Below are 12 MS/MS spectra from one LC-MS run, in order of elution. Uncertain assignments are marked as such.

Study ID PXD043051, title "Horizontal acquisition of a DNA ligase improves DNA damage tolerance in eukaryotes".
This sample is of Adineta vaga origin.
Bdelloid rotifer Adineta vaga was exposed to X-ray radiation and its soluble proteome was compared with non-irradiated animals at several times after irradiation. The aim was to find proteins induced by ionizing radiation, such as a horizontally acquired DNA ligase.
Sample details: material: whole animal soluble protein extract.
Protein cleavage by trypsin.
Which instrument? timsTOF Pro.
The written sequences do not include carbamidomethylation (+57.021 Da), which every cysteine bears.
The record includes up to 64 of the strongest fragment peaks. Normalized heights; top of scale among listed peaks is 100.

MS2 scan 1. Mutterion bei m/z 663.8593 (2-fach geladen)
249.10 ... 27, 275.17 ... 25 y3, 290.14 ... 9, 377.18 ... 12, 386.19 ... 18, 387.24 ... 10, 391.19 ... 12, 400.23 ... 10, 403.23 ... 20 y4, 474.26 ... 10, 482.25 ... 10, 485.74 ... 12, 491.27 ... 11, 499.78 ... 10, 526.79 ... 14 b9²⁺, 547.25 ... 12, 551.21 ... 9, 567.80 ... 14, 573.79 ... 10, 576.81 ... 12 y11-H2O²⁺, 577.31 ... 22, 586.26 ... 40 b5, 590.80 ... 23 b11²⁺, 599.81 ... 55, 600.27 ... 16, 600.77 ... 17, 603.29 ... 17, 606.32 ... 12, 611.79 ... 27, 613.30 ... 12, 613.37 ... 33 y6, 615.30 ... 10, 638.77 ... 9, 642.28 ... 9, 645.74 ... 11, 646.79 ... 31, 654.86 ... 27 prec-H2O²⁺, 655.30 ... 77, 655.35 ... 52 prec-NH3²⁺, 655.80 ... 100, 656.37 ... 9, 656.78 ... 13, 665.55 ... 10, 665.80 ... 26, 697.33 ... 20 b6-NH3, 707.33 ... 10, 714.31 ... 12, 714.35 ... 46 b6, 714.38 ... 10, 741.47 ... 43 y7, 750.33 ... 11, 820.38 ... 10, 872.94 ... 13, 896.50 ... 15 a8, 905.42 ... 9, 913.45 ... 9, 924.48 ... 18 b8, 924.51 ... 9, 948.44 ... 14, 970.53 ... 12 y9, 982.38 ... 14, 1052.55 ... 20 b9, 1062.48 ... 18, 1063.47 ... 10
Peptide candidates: {"RAENDKPLQGAK": "99%"}
Theoretical neutral mass: 1325.7052 Da | Protein match: Adenosylhomocysteinase (XAT740_LOCUS5547, A0A813WEM7) | Residues whose order the peaks leave open: R1-E3, N4-D5, P7-L8, G10-A11

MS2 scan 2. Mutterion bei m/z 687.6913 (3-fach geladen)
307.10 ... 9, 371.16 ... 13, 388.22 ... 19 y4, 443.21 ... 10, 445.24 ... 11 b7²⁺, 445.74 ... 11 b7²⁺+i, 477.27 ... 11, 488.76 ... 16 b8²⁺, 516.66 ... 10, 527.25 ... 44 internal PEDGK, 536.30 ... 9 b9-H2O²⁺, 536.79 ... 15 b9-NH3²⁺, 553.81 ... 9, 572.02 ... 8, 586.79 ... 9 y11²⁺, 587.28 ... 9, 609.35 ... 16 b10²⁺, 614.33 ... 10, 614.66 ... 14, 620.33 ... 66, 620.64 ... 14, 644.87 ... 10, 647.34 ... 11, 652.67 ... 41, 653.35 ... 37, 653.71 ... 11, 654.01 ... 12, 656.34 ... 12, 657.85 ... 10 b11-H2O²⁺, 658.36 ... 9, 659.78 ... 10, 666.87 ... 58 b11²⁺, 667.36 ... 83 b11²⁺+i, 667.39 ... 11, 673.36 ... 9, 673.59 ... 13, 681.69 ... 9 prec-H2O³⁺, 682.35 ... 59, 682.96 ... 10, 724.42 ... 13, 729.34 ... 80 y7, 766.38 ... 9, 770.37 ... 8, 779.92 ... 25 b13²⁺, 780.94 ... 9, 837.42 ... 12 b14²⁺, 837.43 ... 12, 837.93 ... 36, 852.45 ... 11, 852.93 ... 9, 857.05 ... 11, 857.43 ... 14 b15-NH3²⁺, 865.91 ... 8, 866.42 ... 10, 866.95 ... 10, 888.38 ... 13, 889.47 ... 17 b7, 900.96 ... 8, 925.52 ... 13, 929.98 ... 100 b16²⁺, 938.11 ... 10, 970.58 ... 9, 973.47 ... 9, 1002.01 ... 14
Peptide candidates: {"RPIAQWHSLKDPEDGKPS": "90%"}
Theoretical neutral mass: 2060.0439 Da | Residues whose order the peaks leave open: R1-H7, L9-K10, P12-E13, G15-K16, P17-S18

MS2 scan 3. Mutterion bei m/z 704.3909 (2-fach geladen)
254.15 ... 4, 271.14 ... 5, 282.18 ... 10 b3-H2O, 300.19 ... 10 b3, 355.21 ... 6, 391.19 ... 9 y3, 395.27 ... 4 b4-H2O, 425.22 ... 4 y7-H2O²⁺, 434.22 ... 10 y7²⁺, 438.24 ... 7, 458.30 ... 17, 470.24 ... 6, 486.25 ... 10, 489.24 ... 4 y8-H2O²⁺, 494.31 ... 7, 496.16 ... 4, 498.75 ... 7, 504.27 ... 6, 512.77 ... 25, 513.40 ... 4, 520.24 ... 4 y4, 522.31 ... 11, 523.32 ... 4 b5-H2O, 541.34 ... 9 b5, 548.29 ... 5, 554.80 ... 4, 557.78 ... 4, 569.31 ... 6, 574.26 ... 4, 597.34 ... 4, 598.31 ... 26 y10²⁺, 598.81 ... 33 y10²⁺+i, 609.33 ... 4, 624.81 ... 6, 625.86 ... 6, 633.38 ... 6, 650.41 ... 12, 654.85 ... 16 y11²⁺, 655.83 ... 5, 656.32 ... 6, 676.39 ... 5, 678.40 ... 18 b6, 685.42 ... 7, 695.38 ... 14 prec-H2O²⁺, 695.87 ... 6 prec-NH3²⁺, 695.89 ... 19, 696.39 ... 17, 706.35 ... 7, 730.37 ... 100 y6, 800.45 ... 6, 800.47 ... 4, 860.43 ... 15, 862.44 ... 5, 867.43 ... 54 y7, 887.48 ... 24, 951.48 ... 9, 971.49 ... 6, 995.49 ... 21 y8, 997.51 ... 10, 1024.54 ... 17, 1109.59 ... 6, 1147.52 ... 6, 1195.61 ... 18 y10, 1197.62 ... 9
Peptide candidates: {"VLSLQHPLEESR": "90%"}
Theoretical neutral mass: 1406.7518 Da | Residues whose order the peaks leave open: P7-L8, E10-R12

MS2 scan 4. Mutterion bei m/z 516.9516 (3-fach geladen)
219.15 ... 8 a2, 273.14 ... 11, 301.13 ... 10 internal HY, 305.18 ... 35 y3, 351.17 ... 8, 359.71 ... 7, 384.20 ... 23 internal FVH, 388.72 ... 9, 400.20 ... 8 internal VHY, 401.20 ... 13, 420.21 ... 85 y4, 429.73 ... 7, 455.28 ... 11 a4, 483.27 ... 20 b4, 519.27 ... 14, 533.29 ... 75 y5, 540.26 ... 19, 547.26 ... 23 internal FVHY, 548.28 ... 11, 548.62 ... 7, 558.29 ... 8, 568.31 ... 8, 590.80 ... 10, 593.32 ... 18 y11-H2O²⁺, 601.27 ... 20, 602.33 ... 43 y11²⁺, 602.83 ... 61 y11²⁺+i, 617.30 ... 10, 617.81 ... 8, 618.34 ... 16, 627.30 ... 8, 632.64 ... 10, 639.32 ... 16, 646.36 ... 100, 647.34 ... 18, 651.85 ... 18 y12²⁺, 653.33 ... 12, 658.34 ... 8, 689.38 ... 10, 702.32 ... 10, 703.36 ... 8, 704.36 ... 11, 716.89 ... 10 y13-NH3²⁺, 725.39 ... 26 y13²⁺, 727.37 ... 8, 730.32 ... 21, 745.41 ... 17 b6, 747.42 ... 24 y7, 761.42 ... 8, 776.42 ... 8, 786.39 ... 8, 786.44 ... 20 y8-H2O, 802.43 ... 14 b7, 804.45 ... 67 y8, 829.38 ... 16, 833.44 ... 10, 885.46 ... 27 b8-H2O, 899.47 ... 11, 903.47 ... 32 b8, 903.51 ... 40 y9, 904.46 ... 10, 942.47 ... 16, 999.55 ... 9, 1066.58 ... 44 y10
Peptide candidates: {"VFVHYVGTLLDGTK": "99%"}
Theoretical neutral mass: 1547.8348 Da | Residues whose order the peaks leave open: G12-K14

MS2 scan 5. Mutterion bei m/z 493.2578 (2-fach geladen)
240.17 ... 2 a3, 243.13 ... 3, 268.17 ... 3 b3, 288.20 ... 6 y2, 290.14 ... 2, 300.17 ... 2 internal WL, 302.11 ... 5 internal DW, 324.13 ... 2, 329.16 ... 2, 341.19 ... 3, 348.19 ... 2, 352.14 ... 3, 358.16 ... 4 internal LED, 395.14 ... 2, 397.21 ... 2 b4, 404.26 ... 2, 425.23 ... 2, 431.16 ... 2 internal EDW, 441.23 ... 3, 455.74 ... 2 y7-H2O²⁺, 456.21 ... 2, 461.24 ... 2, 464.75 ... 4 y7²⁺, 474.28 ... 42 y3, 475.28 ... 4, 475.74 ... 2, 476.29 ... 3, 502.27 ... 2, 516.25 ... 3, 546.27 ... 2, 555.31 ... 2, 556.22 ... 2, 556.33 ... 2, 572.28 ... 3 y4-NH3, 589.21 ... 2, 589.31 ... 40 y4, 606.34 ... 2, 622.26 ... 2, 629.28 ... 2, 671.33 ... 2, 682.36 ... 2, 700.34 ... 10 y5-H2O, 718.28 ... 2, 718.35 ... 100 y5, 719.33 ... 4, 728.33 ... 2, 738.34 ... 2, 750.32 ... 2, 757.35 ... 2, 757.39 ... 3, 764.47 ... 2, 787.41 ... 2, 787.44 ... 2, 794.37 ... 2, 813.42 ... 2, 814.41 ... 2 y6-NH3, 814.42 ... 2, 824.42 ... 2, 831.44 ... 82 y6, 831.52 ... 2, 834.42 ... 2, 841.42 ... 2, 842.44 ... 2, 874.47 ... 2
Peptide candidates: {"GPLEDWLR": "99%"}
Theoretical neutral mass: 984.5029 Da | Residues whose order the peaks leave open: L7-R8

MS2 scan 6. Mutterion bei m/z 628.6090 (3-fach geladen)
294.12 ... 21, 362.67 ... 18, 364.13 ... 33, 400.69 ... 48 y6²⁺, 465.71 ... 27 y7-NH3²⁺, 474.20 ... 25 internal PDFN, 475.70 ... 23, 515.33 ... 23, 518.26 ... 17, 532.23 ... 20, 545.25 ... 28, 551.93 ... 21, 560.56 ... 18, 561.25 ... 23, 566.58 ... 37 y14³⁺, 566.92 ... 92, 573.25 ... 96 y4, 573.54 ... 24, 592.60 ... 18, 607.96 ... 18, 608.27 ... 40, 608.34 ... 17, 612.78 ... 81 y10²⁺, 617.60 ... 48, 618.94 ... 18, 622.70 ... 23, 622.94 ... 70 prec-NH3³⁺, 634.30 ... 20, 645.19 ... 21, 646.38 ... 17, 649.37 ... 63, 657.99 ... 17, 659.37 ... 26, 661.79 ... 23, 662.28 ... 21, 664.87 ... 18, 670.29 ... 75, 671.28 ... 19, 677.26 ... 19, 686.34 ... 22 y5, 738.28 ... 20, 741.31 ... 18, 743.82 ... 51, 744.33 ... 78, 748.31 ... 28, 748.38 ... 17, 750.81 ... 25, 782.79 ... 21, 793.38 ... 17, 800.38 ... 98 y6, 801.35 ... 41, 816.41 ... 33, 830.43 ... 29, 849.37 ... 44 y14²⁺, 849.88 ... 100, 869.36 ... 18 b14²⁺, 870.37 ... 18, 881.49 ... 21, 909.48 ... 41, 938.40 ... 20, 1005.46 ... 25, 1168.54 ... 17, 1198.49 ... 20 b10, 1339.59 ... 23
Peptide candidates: {"WPDFNGYGFNLHCEK": "90%"}
Theoretical neutral mass: 1882.8097 Da | Residues whose order the peaks leave open: P2-N5, G6-F9, H12-E14

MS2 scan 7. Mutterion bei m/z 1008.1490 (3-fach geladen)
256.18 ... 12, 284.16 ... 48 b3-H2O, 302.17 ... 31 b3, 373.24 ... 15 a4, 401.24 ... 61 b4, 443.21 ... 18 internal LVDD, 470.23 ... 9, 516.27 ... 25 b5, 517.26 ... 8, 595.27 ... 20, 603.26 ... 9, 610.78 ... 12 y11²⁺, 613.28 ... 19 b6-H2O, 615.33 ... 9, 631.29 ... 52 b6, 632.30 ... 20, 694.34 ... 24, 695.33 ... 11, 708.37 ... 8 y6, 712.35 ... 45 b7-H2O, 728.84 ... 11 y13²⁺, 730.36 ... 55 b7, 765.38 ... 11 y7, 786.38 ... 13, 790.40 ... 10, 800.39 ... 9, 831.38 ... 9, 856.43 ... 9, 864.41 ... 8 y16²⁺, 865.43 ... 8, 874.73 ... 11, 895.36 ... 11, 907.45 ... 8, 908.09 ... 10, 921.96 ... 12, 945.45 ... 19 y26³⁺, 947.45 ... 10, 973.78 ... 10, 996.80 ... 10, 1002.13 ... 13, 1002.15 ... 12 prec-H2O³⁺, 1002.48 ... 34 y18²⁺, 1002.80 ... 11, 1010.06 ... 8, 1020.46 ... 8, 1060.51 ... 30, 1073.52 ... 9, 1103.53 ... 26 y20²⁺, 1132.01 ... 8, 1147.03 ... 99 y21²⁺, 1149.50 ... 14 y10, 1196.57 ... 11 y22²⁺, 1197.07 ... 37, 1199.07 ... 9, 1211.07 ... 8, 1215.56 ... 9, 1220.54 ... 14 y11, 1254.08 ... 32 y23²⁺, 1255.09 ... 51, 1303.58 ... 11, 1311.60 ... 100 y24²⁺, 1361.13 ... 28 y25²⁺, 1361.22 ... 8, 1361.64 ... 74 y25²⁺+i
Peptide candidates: {"STLVDDVSSDYLSALHVASHCGNYNVAK": "90%"}
Theoretical neutral mass: 3021.4138 Da | Residues whose order the peaks leave open: S1-T2, S9-D10, Y11-L12, S13-L15, H16-V17, S19-C21, N23-K28

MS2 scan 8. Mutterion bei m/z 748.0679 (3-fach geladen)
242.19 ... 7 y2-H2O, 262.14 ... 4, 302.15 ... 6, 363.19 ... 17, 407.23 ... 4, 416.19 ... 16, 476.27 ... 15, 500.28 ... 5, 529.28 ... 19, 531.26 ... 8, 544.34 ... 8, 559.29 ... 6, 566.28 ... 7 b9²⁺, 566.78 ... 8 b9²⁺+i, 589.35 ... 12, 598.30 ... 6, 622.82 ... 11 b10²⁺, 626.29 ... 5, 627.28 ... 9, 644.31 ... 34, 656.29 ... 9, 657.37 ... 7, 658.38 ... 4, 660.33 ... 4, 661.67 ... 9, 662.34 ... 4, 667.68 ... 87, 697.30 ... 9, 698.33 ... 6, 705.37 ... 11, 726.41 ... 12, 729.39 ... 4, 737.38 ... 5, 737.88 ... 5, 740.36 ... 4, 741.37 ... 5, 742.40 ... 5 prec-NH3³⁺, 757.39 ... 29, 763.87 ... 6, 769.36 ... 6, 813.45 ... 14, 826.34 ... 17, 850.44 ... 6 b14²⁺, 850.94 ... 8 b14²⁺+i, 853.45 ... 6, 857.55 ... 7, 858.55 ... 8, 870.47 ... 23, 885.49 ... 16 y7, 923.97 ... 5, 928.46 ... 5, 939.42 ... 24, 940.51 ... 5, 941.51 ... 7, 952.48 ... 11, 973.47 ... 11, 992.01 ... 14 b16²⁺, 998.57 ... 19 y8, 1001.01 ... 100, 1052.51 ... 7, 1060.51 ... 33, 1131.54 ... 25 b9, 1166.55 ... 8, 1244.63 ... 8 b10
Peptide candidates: {"EDLHLFM[Oxidation]KTILDVQPWLK": "90%"}
Theoretical neutral mass: 2241.1868 Da | Protein match: amidase (IZO911_LOCUS8147, A0A819S0S4) | Residues whose order the peaks leave open: E1-T9, D12-Q14, P15-W16, L17-K18

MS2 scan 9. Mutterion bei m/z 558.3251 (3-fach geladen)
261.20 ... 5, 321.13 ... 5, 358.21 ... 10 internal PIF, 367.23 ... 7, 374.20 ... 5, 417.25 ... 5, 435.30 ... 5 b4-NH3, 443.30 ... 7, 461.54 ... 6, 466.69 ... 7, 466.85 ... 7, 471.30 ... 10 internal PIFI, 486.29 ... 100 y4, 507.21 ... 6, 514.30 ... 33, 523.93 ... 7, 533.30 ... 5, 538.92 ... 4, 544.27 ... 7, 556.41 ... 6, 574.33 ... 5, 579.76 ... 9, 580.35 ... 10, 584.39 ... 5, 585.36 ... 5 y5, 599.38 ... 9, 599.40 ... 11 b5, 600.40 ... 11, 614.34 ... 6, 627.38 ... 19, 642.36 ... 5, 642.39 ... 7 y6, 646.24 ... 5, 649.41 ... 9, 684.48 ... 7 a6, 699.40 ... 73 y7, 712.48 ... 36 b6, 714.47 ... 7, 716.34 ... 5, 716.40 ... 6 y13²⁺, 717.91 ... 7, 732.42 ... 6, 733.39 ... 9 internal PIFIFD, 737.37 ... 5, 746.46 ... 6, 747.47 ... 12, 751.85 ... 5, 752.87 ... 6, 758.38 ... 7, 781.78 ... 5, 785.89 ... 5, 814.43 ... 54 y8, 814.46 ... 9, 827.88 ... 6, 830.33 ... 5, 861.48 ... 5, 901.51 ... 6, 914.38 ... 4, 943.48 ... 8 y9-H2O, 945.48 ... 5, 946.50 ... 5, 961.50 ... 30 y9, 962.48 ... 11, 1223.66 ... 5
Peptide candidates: {"IKPIFIFDGGVPELK": "99%"}
Theoretical neutral mass: 1671.9600 Da | Residues whose order the peaks leave open: I1-K2, P3-F5, P12-K15

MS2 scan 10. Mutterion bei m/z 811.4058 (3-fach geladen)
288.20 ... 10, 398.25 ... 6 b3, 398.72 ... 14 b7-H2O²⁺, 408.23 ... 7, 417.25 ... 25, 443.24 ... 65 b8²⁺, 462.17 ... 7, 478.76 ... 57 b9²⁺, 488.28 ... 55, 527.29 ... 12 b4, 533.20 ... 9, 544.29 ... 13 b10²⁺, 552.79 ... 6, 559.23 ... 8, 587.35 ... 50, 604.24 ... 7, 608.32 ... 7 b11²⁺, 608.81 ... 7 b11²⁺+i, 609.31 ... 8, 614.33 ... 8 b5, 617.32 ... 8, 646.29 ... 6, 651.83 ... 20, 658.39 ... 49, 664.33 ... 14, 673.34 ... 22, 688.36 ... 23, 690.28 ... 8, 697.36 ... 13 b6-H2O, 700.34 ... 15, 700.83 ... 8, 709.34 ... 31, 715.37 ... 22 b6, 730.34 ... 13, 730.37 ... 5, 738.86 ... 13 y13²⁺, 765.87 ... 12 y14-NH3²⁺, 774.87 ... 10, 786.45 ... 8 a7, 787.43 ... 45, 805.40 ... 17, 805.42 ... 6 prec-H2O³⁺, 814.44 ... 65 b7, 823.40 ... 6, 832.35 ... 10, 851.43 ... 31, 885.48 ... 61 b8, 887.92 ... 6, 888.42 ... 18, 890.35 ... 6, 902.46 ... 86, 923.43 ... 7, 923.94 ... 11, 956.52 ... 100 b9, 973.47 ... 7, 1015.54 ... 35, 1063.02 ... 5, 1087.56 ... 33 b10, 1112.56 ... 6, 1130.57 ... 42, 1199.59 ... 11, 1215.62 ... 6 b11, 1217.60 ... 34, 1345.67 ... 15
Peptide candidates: {"RQLESTVAAMQADLDEAITELK": "90%"}
Theoretical neutral mass: 2431.2265 Da | Residues whose order the peaks leave open: R1-L3, A12-K22

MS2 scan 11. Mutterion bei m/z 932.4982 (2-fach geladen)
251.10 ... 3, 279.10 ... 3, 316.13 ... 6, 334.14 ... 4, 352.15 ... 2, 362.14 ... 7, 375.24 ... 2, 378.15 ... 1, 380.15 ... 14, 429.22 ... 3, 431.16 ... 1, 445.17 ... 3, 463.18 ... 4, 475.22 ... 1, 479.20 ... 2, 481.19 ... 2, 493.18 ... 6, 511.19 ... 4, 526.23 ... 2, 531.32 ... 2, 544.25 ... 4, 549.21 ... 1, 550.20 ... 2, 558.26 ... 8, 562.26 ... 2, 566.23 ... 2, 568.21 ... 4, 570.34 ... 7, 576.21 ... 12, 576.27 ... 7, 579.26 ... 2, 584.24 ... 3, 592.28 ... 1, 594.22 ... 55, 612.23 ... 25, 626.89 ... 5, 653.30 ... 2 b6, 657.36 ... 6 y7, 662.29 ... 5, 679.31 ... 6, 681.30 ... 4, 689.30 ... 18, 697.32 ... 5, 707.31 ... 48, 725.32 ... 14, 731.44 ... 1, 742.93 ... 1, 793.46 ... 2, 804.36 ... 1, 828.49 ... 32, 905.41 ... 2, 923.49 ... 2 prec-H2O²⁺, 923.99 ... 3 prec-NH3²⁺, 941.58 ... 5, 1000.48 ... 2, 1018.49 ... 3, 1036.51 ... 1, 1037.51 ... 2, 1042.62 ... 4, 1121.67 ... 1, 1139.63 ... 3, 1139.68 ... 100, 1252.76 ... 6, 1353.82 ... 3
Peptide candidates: {"GDYGIFITNIIPGGIADK": "60%"}

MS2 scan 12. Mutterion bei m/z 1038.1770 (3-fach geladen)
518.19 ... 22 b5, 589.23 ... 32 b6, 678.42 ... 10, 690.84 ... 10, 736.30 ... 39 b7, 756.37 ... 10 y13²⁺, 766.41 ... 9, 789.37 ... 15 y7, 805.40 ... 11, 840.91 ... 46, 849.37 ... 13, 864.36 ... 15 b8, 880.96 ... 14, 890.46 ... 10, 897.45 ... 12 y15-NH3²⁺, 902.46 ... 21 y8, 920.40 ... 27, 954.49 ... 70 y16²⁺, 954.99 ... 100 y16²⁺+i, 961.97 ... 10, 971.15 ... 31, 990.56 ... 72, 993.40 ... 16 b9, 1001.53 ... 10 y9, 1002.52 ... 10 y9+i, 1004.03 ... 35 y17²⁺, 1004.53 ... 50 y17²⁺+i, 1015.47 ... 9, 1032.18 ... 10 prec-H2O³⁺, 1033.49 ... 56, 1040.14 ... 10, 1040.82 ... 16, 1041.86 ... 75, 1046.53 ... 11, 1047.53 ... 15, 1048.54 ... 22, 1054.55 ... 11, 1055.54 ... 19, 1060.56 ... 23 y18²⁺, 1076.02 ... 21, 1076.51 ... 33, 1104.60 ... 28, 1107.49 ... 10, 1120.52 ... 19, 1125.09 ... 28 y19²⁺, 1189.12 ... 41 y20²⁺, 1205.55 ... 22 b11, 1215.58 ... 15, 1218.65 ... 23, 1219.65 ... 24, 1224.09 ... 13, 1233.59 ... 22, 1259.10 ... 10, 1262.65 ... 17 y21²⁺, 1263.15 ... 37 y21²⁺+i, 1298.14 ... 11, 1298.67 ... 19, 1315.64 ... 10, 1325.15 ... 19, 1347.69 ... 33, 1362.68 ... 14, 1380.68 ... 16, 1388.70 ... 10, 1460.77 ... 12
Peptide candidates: {"AMGEEAFQEIVPWLMEHLVLESSPVDR": "90%"}
Theoretical neutral mass: 3111.5045 Da | Residues whose order the peaks leave open: A1-E5, P12-L14, M15-L18, E21-R27